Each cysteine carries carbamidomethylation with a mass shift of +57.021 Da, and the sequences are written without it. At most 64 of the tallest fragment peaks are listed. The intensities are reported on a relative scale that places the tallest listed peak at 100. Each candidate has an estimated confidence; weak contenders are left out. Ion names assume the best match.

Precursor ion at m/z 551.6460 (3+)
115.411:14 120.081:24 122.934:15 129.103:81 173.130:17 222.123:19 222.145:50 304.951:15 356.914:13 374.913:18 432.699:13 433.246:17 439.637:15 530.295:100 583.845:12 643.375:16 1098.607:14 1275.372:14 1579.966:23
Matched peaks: 433.25 -> y4 | 530.30 -> y5 +P | 643.38 -> y6 +L | 129.10 -> y1-H2O
Ranking:
  TKPDAGDLLVLPSQAK | tentative

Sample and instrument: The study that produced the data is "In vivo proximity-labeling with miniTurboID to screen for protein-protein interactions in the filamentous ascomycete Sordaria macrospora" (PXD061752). Organism of origin: Sordaria macrospora. Proteins were subjected to digestion with trypsin. Mass spectrometer: Q Exactive HF. Fragment peaks have been charge-reduced to 1+ wherever their charge could be determined.